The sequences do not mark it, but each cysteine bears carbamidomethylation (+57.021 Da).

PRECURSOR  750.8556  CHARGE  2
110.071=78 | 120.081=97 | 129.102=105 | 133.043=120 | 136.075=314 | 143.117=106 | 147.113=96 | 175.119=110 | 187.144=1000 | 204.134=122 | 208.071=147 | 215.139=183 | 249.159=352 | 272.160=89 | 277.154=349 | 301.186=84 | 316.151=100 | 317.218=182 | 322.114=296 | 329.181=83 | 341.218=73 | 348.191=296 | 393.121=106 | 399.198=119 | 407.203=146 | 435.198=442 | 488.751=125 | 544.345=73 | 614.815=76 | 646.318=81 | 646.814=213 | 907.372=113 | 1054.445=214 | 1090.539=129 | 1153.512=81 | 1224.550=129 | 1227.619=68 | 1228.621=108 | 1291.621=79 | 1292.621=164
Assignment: LYAVFTDYEHDK (confidence 99%)
Monoisotopic mass: 1499.6933 Da; Matched intensity: 34%; Backbone bonds with an ion: 6 of 11; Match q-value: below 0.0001; Source protein: Polyribonucleotide nucleotidyltransferase 1, mitochondrial (Pnpt1, Q8K1R3)
Explained peaks:
ion	m/z
y1+	147.113
y3+	399.198
y7+	907.372
y8+	1054.445
y9+	1153.512
y10+	1224.550
b2+	277.154
b3+	348.191
y1-H2O+	129.102
a2+	249.159
imm H	110.071
imm F	120.081
imm Y	136.075

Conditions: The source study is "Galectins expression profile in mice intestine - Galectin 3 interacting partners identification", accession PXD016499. Sample origin: Mus musculus. Digestion protease: trypsin. Frag. method: HCD.